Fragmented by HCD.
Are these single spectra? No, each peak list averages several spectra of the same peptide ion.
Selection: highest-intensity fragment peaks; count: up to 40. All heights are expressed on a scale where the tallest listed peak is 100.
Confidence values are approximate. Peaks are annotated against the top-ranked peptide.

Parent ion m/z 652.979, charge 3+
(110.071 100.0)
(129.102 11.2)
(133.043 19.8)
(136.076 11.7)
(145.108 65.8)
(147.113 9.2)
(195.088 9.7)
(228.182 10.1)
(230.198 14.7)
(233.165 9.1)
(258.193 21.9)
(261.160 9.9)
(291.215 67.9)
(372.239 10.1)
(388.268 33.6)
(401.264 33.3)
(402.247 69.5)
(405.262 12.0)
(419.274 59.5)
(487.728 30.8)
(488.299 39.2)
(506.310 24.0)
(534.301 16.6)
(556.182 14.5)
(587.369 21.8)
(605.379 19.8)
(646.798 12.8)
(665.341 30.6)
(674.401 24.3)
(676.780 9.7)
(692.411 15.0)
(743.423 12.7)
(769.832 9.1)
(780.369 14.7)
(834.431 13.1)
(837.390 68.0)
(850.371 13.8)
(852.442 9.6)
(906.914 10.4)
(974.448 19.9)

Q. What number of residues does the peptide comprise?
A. Peptide length = 14 residues.

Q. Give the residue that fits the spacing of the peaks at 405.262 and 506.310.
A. It works out to 101.048, which fits threonine (T) (residue mass 101.048).

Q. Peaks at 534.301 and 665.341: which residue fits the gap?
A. The spacing of 131.040 matches methionine (M), whose residue mass is 131.040.

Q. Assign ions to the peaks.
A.
  291.215 y1 +K[iTRAQ4plex]
  419.274 y2 +Q
  534.301 y3 +D
  665.341 y4 +M
  780.369 y5 +D
  837.390 y6 +G
  974.448 y7 +H
  487.728 y7++
  676.780 y10++ +SC[Carbamidomethyl]M
  850.371 y13++ +FTV
  258.193 b1 +[iTRAQ4plex]-L
  405.262 b2 +F
  506.310 b3 +T
  605.379 b4 +V
  692.411 b5 +S
  852.442 b6 +C[Carbamidomethyl]
  646.798 b10++
  769.832 b12++ +MD
  401.264 y2-H2O
  402.247 y2-NH3
  488.299 b3-H2O
  587.369 b4-H2O
  674.401 b5-H2O
  834.431 b6-H2O
  230.198 a1
  195.088 int(HG)
  110.071 H immonium
  133.043 C(cam) immonium
  145.108 tag ion

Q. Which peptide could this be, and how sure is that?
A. [iTRAQ4plex]-LFTVSC[Carbamidomethyl]MHGDMDQK[iTRAQ4plex] [99%]

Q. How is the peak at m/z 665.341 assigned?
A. Ion: y4. m/z: 665.341. Corresponds to the last 4 residues (MDQK), charge 1+.

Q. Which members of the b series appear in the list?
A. b1, b2, b3, b4, b5, b6, b10 and b12.